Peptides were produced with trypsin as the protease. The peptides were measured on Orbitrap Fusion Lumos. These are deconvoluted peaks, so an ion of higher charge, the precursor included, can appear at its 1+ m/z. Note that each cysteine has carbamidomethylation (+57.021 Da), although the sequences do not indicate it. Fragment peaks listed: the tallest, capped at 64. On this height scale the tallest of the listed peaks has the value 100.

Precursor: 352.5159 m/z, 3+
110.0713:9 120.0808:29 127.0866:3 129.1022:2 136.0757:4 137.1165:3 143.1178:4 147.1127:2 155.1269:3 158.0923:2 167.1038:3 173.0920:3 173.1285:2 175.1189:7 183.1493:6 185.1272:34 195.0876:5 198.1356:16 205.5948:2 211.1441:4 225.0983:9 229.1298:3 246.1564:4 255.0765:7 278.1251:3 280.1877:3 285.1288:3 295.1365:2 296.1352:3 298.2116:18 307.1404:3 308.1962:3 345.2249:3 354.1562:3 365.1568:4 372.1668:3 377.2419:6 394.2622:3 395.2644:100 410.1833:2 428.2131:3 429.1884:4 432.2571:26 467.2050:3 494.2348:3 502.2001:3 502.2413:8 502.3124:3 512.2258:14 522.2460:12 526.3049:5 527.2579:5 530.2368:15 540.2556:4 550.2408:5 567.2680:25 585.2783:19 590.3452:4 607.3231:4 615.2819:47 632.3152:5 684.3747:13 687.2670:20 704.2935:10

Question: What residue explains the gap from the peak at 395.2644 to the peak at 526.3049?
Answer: The match is methionine (M): gap 131.0405, residue mass 131.0405.

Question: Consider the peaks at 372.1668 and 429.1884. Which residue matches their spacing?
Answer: The peaks are 57.0216 apart, matching glycine (G) with residue mass 57.0215.

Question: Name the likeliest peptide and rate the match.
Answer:
- FSHGTMPLR[Label:13C(6)15N(4)]: secure

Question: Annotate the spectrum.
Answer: 110.0713 imm. H, 120.0808 imm. F, 183.1493 int PL-CO, 185.1272 y1, 195.0876 int HG, 198.1356 y3^2+, 211.1441 int PL, 225.0983 int SH, 278.1251 int HGT-H2O, 296.1352 int HGT, 298.2116 y2, 354.1562 b3-H2O, 372.1668 b3, 395.2644 y3, 429.1884 b4, 502.2413 a5, 512.2258 b5-H2O, 526.3049 y4, 530.2368 b5, 684.3747 y6

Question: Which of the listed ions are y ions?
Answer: y1, y2, y3, y4 and y6.

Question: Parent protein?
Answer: Very-long-chain enoyl-CoA reductase (TECR, Q9NZ01), residues 151 to 159.

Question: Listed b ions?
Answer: b3, b4 and b5.